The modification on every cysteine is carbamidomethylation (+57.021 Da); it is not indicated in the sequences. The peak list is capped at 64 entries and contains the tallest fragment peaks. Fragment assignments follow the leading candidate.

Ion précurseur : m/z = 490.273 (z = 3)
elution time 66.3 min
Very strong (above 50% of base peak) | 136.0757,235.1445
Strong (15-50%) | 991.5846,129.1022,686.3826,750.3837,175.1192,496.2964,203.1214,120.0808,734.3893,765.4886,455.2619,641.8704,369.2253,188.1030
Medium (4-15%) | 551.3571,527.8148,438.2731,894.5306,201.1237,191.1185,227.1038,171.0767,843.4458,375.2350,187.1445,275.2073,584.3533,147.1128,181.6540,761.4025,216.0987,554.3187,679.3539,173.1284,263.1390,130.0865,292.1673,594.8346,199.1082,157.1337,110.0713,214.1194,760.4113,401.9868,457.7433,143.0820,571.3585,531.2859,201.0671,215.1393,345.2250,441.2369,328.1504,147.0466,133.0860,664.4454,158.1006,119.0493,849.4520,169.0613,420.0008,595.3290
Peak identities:
| m/z | ion |
|---|---|
| 147.1128 | y1 |
| 275.2073 | y2 |
| 438.2731 | y3 |
| 551.3571 | y4 |
| 664.4454 | y5 |
| 765.4886 | y6 |
| 894.5306 | y7 |
| 991.5846 | y8 |
| 496.2964 | y8(2+) |
| 263.1390 | b2 |
| 129.1022 | y1-H2O |
| 130.0865 | y1-NH3 |
| 594.8346 | y10-H2O(2+) |
| 595.3290 | y10-NH3(2+) |
| 235.1445 | a2 |
| 328.1504 | internal TPE |
| 441.2369 | internal PETL |
| 554.3187 | internal PETLL |
| 136.0757 | Imm-Y |
Best hit: YVNTPETLLYKK (99%)
Formula: C69H109N15O20
Theoretical neutral mass: 1467.7973 Da
Share of listed intensity explained: 44%
Protein's organism: Mycobacterium tuberculosis

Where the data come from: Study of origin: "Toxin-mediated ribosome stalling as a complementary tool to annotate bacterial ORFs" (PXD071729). The sample was obtained from Mycobacterium tuberculosis H37Rv. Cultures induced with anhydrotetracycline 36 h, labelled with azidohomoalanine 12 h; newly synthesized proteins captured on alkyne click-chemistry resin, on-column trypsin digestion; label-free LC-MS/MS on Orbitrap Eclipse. Digestion enzyme: trypsin. Instrument used: Orbitrap Eclipse.